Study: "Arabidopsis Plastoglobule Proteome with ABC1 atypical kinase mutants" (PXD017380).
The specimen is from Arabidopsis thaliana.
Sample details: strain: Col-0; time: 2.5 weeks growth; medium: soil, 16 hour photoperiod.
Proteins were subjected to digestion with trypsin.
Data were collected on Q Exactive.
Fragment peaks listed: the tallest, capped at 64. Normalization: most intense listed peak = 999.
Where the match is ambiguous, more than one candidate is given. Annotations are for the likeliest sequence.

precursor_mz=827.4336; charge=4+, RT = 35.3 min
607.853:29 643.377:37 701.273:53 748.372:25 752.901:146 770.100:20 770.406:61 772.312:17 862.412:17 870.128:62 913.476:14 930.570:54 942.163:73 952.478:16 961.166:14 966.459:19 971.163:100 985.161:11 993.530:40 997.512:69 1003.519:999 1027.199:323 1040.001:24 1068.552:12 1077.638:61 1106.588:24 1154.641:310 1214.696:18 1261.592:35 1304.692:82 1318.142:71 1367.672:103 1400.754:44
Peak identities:
y9	930.570
y10	1077.638
y11	1214.696
y11^2	607.853
y12^2	643.377
y13	1400.754
y20^2	993.530
y23^2	1154.641
y23^3	770.100
y27^2	1304.692
y27^3	870.128
y29^3	942.163
y30^3	971.163
y31^3	1003.519
y32^3	1027.199
First choice: NLAPSSEGGGEPPKGSLGSAIDAHFGSLEGLVKK (90%)
Monoisotopic mass: 3305.6892 Da
Error: +4.9 ppm
Explained intensity: 76%
Backbone bonds with an ion: 12 of 33
Observed mass: 3305.705 Da
Order not shown by the fragments: N1-L2, S6-E7, G8-E11, P12-K14, G15-I21, G26-K34